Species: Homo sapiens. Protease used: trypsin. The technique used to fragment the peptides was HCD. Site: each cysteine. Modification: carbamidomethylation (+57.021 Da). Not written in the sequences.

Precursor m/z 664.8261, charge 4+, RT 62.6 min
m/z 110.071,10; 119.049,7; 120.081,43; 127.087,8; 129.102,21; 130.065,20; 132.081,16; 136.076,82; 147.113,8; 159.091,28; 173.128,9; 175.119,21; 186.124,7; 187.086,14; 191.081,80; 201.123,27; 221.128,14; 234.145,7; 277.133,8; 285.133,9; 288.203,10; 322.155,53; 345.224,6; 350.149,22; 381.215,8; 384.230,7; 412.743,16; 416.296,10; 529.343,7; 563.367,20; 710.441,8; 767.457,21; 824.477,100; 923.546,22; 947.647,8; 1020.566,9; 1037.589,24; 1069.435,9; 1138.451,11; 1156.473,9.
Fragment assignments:
110.071 imm H
120.081 imm F
136.076 imm Y
159.091 imm W
173.128 int. SI-CO
175.119 y1+
201.123 int. SI
285.133 int. FH
288.203 y2+
322.155 a2+
350.149 b2+
384.230 y6++
412.743 y7++
416.296 y3+
563.367 y4+
710.441 y5+
767.457 y6+
824.477 y7+
923.546 y8+
1020.566 y9-NH3+
1037.589 y9+
Candidate: YWSGNSEFHFYSINVGGFFKLR as its M+1 isotope 90%
Elemental formula: C128H171N31O32; Matched intensity: 67%; Bonds covered: 10 of 21; Protein's organism: Homo sapiens; Measured neutral mass: 2655.275 Da (M+1 peak); Order not fixed by the main ion series: Y1-W2, S3-I13